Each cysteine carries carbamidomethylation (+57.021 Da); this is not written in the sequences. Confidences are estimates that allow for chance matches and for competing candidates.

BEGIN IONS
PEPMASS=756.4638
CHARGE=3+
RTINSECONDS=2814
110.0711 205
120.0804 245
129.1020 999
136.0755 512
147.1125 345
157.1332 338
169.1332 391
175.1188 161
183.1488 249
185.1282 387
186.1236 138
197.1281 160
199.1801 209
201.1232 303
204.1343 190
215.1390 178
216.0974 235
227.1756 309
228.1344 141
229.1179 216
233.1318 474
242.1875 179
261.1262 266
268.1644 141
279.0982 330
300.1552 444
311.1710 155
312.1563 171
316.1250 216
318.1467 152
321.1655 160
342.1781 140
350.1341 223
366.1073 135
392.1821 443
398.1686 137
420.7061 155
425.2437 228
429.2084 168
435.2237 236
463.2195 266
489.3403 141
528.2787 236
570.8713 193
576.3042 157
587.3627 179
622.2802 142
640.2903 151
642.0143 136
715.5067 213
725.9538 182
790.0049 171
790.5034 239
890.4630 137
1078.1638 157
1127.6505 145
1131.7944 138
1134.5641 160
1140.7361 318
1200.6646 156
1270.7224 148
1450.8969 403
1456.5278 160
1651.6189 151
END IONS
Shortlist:
  IADYLIKPVNPSQILLTLKK | 99%
Modifications: none; Formula: C107H183N25O28; Error: +1.4 ppm; Share of listed intensity explained: 44%; Bonds covered: 10 of 19; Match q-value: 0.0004
Fragment ions:
m/z 129.1020: y1-H2O
m/z 136.0755: imm(Y)
m/z 147.1125: y1
m/z 157.1332: a2
m/z 185.1282: b2
m/z 300.1552: b3
m/z 311.1710: int. PVN
m/z 350.1341: int. ADY
m/z 392.1821: int. DYL
m/z 435.2237: a4
m/z 463.2195: b4
m/z 489.3403: y4
m/z 570.8713: y10^2
m/z 576.3042: b5
m/z 715.5067: y6
m/z 725.9538: y13^2
m/z 790.0049: y14^2
m/z 790.5034: y14^2 isotope
m/z 1127.6505: b10
m/z 1140.7361: y10
m/z 1450.8969: y13

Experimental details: Sample origin: Prevotella intermedia ATCC 25611 = DSM 20706. Sample conditions: strain: ATCC 25611; medium: brain-heart infusion and tryptic soy broth with hemin, vitamin K and cysteine; time: 24 h growth. The protein sample was treated with trypsin for digestion. MS instrument: Orbitrap Fusion Lumos.